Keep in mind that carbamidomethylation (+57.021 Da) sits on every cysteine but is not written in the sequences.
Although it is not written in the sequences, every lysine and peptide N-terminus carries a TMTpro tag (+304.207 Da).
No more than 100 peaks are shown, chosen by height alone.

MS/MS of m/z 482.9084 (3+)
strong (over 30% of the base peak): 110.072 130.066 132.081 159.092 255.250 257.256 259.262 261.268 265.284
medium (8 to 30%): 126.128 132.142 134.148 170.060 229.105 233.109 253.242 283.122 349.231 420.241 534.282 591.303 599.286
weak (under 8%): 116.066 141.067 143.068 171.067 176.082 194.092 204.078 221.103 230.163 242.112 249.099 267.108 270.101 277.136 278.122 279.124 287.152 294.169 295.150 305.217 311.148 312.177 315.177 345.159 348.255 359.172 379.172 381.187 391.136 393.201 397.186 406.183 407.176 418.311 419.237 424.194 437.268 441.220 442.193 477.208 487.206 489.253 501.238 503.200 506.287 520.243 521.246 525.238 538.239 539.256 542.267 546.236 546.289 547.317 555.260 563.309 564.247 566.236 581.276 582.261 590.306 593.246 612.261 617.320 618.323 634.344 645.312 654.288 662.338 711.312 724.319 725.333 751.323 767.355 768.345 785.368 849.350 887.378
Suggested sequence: DNGAWGTEHR [99%]
Mods: only the fixed ones; Calculated mass: 1445.6972 Da; Precursor error: +4.2 ppm; Matched intensity: 43%; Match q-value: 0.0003; From protein: Galectin-1 (LGALS1, P48538); Organism: Cricetulus griseus; Residues the ladder does not order: H9-R10
Ion assignments: y2 at 312.18; y3 at 441.22; y4 at 542.27; y5 at 599.29; y6 at 785.37; b1 at 420.24; b2 at 534.28; b3 at 591.30; b4 at 662.34; y2-H2O at 294.17; y2-NH3 at 295.15; y3-NH3 at 424.19; y4-NH3 at 525.24; y5-H2O at 581.28; y5-NH3 at 582.26; y6-H2O at 767.36; y6-NH3 at 768.35; b4-NH3 at 645.31; a2 at 506.29; a3 at 563.31; a4 at 634.34; int. EH-H2O at 249.10; int. EH at 267.11; Imm-H at 110.07; Imm-W at 159.09; reporter ion at 126.13; reporter ion at 132.14; reporter ion at 134.15

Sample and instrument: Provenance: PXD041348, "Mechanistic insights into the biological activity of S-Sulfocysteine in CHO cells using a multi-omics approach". organism=Cricetulus griseus. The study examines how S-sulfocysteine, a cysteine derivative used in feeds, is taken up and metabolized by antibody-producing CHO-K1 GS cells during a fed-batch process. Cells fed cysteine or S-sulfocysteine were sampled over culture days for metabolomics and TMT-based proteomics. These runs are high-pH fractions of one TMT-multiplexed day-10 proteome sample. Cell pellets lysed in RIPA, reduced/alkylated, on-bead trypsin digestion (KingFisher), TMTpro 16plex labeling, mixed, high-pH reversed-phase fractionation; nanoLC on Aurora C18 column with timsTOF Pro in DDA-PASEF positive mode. Sample details: run type: fraction series; strain: CHO-K1 GS; material: cells; extract: tryptic peptides, high pH reversed-phase fraction; fraction: fraction 2. Digest: trypsin. The spectra were recorded on timsTOF Pro.